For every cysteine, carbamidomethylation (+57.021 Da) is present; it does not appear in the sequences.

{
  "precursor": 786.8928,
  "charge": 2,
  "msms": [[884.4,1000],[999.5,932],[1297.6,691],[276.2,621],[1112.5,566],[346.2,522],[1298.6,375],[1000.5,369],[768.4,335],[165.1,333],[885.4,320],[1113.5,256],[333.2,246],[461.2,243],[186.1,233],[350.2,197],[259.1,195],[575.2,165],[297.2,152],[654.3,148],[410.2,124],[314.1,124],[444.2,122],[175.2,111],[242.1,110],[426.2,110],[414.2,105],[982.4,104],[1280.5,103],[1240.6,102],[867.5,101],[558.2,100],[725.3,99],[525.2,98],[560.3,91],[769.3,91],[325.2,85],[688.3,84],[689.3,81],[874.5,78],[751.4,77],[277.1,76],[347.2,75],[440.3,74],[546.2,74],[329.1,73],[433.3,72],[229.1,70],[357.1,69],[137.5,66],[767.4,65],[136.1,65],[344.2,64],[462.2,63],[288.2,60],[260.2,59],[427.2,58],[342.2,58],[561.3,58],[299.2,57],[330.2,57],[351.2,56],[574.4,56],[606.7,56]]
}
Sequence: FQGQIDVPLNDNGR
Certainty: very high
Modifications: none
Chemical formula: C67H105N21O23
Precursor mass error: +1.2 ppm
Share of listed intensity explained: 68%
Bond coverage: 9 of 13
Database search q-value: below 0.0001
Source protein: Phosphoglycerate mutase (Tery_2181, Q113B2)
Location: 256-269
Taxon: Trichodesmium erythraeum
Order taken from the database: F1-Q2, V7-P8, N10-D11, N12-G13
Ions assigned:
| m/z | ion |
|---|---|
| 175.2 | y1 |
| 259.1 | b2-NH3 |
| 276.2 | b2 |
| 329.1 | y3-NH3 |
| 333.2 | b3 |
| 346.2 | y3 |
| 433.3 | a4 |
| 444.2 | b4-NH3 or y4-NH3 |
| 461.2 | y4 or b4 |
| 546.2 | a5 |
| 558.2 | y5-NH3 |
| 574.4 | b5 |
| 575.2 | y5 |
| 688.3 | y6 |
| 689.3 | b6 |
| 767.4 | y7-H2O |
| 768.4 | y7-NH3 |
| 769.3 | y7-NH3 M+1 |
| 867.5 | b8-H2O or y8-NH3 |
| 884.4 | y8 |
| 982.4 | y9-NH3 |
| 999.5 | y9 |
| 1000.5 | y9 M+1 |
| 1112.5 | y10 |
| 1113.5 | y10 M+1 |
| 1240.6 | y11 |
| 1280.5 | y12-NH3 |
| 1297.6 | y12 |
| 1298.6 | y12 M+1 |

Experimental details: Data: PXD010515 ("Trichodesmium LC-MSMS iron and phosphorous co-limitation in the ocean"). Sample: Trichodesmium erythraeum IMS101. Experimental condition: strain: IMS101. The digesting enzyme was trypsin. The spectra were recorded on Orbitrap Fusion. Expect fragment mass errors of up to 0.5 m/z.